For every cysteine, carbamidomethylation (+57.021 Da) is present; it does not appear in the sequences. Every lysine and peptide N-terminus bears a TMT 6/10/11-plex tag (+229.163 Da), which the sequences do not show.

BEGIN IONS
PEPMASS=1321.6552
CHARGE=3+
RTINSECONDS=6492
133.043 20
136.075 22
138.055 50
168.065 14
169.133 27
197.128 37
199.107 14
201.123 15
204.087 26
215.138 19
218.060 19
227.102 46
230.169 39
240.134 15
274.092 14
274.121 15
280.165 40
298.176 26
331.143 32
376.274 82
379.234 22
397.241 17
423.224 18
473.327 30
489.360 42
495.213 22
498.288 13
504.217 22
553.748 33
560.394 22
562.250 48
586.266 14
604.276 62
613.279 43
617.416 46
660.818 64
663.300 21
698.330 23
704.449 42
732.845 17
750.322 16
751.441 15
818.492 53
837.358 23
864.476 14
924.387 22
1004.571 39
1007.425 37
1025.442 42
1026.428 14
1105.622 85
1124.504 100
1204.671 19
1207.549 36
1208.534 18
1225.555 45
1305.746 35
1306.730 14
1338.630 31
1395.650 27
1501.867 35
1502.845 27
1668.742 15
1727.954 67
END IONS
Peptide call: CGDTSSSTVTLGCLVSSYMPEPVTVTWNSGALK
Est. probability: 99%
Chemical formula: C165[13C]8H278N40[15N]2O57S3
Precursor mass error: -2.0 ppm
Protein match: Ig-like domain-containing protein (A0A3Q1LPG0)
Residues: 16-48
Species: Bos taurus
Observed mass: 3961.944 Da
Residues whose order the peaks leave open: C1-D3, C13-M19, P20-E21, P22-V23
What each peak is: 133.043 -> immonium C(cam); 136.075 -> immonium Y; 169.133 -> internal PV-CO; 197.128 -> internal PV; 199.107 -> internal PE-CO; 201.123 -> internal TV; 215.138 -> internal TL; 218.060 -> internal GC; 227.102 -> internal PE; 230.169 -> cleaved tag; 274.121 -> internal CL; 280.165 -> internal PVT-H2O; 298.176 -> internal PVT; 331.143 -> internal LGC; 376.274 -> y1; 397.241 -> internal PVTV; 423.224 -> internal PEPV; 489.360 -> y2; 498.288 -> internal PVTVT; 560.394 -> y3; 562.250 -> b3; 617.416 -> y4; 663.300 -> b4; 704.449 -> y5; 750.322 -> b5; 751.441 -> y12++; 818.492 -> y6; 837.358 -> b6; 864.476 -> y14++; 924.387 -> b7; 1004.571 -> y7; 1007.425 -> b8-H2O; 1025.442 -> b8; 1105.622 -> y8; 1124.504 -> b9; 1204.671 -> y9; 1207.549 -> b10-H2O; 1225.555 -> b10; 1305.746 -> y10; 1338.630 -> b11; 1395.650 -> b12; 1501.867 -> y12; 1727.954 -> y14

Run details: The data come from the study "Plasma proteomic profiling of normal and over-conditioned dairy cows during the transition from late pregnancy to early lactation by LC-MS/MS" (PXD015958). Species sampled: Bos taurus. The sample: strain: Holstein; material: blood plasma. The enzyme used for digestion was trypsin. The mass spectrometer was Q Exactive Plus.